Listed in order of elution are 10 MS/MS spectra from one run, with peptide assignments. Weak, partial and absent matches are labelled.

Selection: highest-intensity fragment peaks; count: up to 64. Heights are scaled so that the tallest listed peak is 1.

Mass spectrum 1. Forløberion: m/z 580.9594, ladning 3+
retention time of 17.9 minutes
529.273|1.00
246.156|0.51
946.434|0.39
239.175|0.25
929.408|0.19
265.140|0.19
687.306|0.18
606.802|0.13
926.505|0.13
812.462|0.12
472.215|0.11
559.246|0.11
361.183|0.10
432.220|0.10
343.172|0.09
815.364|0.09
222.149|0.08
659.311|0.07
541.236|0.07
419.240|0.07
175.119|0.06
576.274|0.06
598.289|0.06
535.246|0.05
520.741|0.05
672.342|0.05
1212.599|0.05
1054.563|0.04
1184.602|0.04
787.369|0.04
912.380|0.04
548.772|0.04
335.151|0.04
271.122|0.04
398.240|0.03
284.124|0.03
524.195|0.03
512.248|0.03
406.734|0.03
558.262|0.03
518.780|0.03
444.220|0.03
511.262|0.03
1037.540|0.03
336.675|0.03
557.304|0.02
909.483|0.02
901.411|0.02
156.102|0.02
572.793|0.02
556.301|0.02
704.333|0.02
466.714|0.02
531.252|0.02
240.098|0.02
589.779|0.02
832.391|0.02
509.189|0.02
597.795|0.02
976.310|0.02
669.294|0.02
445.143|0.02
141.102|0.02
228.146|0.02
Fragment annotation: none made
Peptide matches: no reliable match

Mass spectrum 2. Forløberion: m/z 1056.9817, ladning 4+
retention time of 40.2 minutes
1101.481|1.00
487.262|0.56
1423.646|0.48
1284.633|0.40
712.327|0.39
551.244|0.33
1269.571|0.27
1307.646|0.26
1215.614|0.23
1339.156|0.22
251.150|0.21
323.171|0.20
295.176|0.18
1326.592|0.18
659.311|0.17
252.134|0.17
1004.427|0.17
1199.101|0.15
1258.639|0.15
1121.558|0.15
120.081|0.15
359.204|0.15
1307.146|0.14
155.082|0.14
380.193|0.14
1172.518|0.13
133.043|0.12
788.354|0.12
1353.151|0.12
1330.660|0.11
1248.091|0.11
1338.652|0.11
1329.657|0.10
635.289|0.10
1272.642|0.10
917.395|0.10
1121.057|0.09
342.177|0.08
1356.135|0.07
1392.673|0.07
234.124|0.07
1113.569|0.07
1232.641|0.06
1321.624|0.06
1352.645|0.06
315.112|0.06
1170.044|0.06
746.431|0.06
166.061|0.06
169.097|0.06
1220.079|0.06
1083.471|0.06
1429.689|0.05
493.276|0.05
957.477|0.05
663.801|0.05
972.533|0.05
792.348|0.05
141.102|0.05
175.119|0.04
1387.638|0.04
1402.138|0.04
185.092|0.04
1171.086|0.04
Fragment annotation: none made
Peptide matches: no confident match

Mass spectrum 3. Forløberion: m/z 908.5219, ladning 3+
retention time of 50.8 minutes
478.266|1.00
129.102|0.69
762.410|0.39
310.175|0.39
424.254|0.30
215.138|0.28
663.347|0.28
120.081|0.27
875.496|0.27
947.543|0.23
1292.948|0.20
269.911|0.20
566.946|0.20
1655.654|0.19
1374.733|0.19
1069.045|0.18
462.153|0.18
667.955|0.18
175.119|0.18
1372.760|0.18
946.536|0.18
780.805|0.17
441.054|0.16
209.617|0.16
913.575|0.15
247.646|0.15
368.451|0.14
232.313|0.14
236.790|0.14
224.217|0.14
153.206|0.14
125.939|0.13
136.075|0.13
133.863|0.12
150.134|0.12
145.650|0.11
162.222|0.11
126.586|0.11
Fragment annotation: 310.175 y(2) +YK | 478.266 y(4) +PA | 663.347 y(6) +GQ | 762.410 y(7) +V | 875.496 y(8) +I | 946.536 y(9) +A | 1372.760 y(14) | 129.102 y(1)-18 | 424.254 b(4)-18 | 215.138 a(2) | 136.075 Y immonium
Peptide matches:
1. ELKAVQDVILKNGALNAAIVGQPAYK: probable, 90%
Formula: C123H207N33O36
Explained intensity: 48%
Backbone bonds with an ion: 7 of 25
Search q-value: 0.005

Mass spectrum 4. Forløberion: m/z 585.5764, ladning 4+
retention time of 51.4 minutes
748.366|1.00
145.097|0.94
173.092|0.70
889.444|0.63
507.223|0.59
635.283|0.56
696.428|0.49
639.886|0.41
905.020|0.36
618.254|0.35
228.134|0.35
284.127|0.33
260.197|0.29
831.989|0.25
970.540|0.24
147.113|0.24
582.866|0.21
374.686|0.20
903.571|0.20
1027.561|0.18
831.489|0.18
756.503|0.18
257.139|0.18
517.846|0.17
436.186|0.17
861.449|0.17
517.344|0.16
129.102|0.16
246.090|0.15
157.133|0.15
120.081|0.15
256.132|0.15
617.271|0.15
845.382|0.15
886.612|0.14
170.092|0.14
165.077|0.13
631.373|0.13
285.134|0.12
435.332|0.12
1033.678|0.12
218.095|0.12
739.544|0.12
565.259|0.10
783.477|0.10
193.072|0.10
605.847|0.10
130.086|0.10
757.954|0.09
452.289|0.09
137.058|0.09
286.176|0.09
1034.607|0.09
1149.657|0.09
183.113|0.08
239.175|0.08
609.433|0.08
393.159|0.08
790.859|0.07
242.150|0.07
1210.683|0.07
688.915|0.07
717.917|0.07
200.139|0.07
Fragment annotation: none made
Peptide matches: no confident match

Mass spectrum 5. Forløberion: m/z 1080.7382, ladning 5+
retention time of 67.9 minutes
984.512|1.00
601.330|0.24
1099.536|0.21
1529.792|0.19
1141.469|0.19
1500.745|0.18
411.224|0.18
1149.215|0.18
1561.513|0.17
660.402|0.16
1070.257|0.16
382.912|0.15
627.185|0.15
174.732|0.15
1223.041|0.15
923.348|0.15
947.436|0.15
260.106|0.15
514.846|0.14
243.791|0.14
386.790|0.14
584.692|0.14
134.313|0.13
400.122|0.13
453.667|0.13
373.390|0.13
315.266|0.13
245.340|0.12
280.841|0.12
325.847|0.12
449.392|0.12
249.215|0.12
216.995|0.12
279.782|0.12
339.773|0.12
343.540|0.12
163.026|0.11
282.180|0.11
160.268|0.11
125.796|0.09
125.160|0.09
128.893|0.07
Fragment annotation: none made
Peptide matches: not identified

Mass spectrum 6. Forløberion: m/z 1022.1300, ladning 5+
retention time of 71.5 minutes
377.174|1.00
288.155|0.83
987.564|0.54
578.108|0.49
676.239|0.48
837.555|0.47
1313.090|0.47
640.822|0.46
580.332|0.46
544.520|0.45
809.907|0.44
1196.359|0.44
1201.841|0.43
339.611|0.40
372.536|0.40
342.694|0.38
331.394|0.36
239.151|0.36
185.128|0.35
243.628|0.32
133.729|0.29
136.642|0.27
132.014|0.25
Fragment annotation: none made
Peptide matches: no reliable match

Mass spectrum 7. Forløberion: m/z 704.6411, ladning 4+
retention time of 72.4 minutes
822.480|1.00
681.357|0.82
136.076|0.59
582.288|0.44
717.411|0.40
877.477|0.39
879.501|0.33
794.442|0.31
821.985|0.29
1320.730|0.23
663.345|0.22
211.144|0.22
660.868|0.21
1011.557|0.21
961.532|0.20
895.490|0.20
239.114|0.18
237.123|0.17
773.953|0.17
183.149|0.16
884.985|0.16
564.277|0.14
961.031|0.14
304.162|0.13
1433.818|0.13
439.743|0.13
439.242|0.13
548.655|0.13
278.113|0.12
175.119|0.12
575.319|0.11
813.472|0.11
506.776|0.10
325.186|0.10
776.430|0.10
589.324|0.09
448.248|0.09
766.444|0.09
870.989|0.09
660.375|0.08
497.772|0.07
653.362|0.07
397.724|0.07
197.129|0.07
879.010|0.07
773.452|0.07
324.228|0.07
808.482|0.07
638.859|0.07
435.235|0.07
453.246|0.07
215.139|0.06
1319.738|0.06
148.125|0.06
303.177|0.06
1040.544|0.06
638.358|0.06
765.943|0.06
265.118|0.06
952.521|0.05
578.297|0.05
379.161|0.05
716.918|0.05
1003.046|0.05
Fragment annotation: none made
Peptide matches: no confident match

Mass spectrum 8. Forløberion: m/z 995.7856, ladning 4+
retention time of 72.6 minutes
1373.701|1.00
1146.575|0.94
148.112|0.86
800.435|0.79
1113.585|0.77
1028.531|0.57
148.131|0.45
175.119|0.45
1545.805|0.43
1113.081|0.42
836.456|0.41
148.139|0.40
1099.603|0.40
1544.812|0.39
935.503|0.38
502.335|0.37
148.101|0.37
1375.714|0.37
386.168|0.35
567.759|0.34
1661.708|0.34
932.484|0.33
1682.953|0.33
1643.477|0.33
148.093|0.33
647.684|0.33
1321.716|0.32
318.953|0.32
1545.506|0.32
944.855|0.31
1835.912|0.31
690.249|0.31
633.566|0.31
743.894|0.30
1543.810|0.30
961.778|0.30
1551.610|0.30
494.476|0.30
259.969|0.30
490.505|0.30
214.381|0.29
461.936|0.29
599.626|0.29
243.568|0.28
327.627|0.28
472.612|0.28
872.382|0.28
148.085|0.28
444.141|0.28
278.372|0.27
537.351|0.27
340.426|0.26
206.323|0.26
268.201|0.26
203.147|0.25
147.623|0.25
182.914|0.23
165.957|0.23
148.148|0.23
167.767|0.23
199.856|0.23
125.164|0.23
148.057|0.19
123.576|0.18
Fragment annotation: 175.119 y(1) +R | 502.335 y(4) +TII | 1146.575 y(10) | 1373.701 y(13) +GAV | 743.894 y(14)^2 +I | 1543.810 y(15) +G | 1113.081 b(21)^2 | 1113.585 b(21)^2 13C | 1544.812 y(15) 13C | 1545.805 y(15) 13C2
Peptide matches:
1. TLKNENC[+57.0215]VKDVLLAAQAADVAIVGIGAVSQQDDATIIR: possible, 60%

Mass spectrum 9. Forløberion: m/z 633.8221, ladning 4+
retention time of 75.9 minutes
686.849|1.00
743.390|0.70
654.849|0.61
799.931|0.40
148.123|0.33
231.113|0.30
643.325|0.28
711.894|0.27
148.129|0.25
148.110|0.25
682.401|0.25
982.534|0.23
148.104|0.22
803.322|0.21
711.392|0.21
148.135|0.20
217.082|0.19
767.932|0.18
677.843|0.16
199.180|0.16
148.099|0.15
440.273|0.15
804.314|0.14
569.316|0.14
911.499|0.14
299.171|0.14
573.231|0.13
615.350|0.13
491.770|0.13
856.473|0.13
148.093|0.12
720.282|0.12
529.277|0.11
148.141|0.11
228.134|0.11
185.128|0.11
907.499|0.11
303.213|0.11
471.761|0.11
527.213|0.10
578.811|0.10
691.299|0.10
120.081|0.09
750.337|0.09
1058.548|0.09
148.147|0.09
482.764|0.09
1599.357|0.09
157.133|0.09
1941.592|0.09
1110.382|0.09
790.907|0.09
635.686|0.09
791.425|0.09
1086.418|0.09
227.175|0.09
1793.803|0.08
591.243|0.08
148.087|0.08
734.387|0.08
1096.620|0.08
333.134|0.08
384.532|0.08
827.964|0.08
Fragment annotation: none made
Peptide matches: not identified

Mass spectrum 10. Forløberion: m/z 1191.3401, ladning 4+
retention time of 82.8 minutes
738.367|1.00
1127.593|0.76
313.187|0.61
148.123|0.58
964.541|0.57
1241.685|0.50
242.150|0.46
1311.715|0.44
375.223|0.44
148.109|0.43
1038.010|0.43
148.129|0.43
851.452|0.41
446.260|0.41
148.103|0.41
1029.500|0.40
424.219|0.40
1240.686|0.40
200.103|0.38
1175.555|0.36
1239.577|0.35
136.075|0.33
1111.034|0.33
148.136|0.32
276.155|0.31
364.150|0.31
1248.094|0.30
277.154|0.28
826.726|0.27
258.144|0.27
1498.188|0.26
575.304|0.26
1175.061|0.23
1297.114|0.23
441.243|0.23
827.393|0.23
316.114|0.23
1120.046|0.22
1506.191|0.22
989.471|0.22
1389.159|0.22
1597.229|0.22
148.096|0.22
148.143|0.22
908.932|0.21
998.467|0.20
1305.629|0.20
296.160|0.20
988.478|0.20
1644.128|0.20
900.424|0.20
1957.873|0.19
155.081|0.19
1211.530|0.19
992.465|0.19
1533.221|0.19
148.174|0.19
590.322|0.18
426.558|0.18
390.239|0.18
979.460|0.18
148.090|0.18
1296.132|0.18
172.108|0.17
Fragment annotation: none made
Peptide matches: none found

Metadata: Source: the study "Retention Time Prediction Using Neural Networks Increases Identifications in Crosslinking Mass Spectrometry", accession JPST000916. Sample from Escherichia coli. The sample: material: Fanconi anaemia monoubiquitin ligase complex; extract: SCX fractionation; fraction: SCX 17. Digest: trypsin. Spectrometer: Q Exactive.